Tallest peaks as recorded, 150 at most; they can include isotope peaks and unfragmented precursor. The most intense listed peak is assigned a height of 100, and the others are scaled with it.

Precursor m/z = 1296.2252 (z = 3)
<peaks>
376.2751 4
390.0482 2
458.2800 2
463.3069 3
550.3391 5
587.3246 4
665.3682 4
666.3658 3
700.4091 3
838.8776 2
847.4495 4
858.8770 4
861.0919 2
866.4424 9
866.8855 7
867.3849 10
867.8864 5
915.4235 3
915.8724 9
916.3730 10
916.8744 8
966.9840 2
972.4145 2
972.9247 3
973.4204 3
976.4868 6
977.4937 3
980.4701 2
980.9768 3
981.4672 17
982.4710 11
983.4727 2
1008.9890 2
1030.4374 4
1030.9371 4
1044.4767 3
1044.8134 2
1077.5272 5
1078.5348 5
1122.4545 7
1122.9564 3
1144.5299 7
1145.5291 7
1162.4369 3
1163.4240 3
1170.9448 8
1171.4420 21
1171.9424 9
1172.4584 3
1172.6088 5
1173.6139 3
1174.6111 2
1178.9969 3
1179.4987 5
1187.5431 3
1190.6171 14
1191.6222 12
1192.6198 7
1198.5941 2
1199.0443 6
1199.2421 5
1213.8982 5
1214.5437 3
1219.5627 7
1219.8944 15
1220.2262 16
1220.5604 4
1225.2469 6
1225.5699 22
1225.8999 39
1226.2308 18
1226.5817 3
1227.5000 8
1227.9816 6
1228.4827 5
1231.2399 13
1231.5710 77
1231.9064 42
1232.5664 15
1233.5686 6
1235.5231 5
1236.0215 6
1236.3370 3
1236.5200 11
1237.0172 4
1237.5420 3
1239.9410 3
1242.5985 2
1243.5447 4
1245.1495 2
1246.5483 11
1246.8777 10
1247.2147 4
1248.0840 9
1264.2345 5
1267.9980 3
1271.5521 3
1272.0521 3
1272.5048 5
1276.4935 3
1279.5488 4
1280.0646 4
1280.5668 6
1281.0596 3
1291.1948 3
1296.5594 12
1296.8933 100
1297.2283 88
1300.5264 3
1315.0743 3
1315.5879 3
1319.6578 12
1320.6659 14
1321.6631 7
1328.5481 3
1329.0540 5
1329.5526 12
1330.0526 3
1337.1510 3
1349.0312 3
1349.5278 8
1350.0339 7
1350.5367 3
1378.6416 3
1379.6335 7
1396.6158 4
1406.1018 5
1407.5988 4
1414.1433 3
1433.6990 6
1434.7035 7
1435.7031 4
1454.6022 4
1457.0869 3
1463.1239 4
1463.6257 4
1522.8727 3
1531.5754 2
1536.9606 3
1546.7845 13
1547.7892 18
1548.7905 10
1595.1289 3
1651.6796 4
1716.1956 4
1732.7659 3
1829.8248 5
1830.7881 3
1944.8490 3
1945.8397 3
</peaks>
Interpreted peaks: y1 = 376.28; b2 = 458.28; y2 = 463.31; y3 = 550.34; b3 = 587.32; y4 = 665.37; y4 iso1 = 666.37; b4 = 700.41; b5 = 847.45; y6 = 866.44; y14-H3PO4^2 = 866.89; y14-H3PO4^2 iso1 = 867.38; y14-H3PO4^2 iso2 = 867.89; y14^2 = 915.87; y14^2 iso1 = 916.37; y14^2 iso2 = 916.87; y15^2 = 972.41; y15^2 iso1 = 972.92; y15^2 iso2 = 973.42; b6 = 976.49; b6 iso1 = 977.49; y7 = 981.47; y7 iso1 = 982.47; y7 iso2 = 983.47; b7 = 1077.53; b7 iso1 = 1078.53; y8 = 1144.53; y8 iso1 = 1145.53; y18-NH3^2 = 1162.44; y18^2 = 1170.94; y18^2 iso1 = 1171.44; y18^2 iso2 = 1171.94; b8-H2O = 1172.61; b8-H2O iso1 = 1173.61; b8-H2O iso2 = 1174.61; b8 = 1190.62; b8 iso1 = 1191.62; b8 iso2 = 1192.62; y9-NH3 = 1214.54; y9 = 1231.57; y9 iso1 = 1232.57; y9 iso2 = 1233.57; y20-H3PO4^2 = 1235.52; y20-H3PO4^2 iso1 = 1236.02; y20-H3PO4^2 iso2 = 1236.52; y20-H3PO4^2 iso3 = 1237.02; b9 = 1319.66; b9 iso1 = 1320.67; b9 iso2 = 1321.66; y21^2 = 1349.03; y21^2 iso1 = 1349.53; y21^2 iso2 = 1350.03; y21^2 iso3 = 1350.54; y10 = 1378.64; b10 = 1433.70; b10 iso1 = 1434.70; b10 iso2 = 1435.70; b11 = 1546.78; b11 iso1 = 1547.79; b11 iso2 = 1548.79; y14-H3PO4 = 1732.77
ID: [TMT6plex]-EVELM[Oxidation]ETIENLS[Phospho]DDIGS[Phospho]NNFSYDSNDSSK[TMT6plex]
Chance of being right: 99%
Mods: a TMT 6/10/11-plex tag on the N-terminus, oxidation on M5, phosphorylation on S12, phosphorylation on S17 and a TMT 6/10/11-plex tag on K29; Monoisotopic mass: 3885.6470 Da; Precursor error: +1.7 ppm; Intensity explained: 42%; Source protein: Uncharacterized protein (PF3D7_1328300, Q8IE43); Protein positions: 29-57; Protein's organism: Plasmodium falciparum; Observed mass: 3885.654 Da; Order taken from the database: E1-V2, S12-D14, G16-N19, S24-N25

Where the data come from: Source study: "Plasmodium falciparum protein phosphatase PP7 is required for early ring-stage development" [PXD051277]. The biological material was derived from Plasmodium falciparum 3D7. Proteins were subjected to digestion with trypsin. Fragment spectra were generated by CID and measured on Orbitrap Eclipse.